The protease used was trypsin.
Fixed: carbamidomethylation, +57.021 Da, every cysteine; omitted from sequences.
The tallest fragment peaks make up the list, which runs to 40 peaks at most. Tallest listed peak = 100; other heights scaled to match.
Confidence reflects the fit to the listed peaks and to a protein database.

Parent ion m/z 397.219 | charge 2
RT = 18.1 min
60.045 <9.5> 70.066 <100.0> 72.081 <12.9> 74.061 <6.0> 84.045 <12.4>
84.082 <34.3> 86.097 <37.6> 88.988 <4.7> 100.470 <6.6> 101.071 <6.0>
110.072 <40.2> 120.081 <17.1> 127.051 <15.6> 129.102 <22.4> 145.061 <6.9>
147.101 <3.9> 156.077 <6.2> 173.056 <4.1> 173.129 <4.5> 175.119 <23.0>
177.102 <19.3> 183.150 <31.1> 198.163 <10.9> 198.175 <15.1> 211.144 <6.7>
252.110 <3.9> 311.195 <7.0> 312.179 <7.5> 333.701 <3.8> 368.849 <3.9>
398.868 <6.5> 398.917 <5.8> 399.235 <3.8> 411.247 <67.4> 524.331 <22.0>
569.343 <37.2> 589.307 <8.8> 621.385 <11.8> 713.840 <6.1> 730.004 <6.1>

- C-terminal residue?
  R, that is, arginine.

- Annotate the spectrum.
  - imm(P), 70.066
- y3, 411.247
- imm(H), 110.072
- imm(L/I), 86.097
- int PI-28, 183.150
- y1, 175.119
- y4, 524.331
- imm(V), 72.081
- y5, 621.385
- y2, 312.179
- y5^2, 311.195
- a2, 145.061
- int PI, 211.144
- b2, 173.056

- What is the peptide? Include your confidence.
  - GDPIVHR, 99%

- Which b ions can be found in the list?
  b2.

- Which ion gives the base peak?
  m/z 70.066: imm(P), the immonium ion of proline.

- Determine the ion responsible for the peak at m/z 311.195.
  m/z 311.195 is identified as y5^2, representing the last 5 residues (PIVHR), charge 2+.